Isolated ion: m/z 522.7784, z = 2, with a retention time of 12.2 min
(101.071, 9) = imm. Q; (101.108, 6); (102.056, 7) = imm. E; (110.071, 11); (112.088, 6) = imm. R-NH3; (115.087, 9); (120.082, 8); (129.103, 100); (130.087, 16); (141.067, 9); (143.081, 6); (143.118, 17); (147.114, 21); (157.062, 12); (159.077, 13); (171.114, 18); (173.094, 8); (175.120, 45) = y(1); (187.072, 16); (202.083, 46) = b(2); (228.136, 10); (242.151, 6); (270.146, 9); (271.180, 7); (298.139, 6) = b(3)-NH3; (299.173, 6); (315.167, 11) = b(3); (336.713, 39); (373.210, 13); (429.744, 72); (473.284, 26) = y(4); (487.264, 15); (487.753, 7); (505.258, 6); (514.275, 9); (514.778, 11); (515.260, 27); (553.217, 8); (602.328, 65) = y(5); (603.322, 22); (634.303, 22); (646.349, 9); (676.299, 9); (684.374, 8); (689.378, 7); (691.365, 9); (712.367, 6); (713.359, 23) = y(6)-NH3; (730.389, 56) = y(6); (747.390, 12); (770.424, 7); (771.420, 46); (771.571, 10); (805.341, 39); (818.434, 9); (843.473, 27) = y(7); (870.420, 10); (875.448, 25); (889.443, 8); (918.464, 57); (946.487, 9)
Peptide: SNLQEVQAR 0.99
Modifications: none; Formula: C42H73N15O16; Precursor mass error: +6.0 ppm; Matched intensity: 28%; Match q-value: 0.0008; Source protein: Glutamine--fructose-6-phosphate aminotransferase [isomerizing] (glmS, A0A4P6HLN2); Neutral mass: 1043.542 Da; Residues whose order the peaks leave open: S1-N2, V6-A8
Looks chimeric with: VAGAIASEEAK [z=2] - y(1) at 147.114, b(2) at 171.114, b(3) at 228.136, b(4) at 299.173, y(6) at 634.303, y(7) at 747.390, y(9) at 875.448, y(10) at 946.487

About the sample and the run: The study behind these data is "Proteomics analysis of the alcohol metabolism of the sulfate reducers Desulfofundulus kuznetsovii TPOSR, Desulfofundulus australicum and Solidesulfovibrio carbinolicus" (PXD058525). Sample details: material: cells; genotype: wild type; treatment: electron donor: methanol; dose: 20 mM; medium: sulfate basal medium with cobalt and vitamin B12; time: mid-exponential phase. The protease used was trypsin. MS instrument: Orbitrap Exploris 480 | fragmentation: HCD.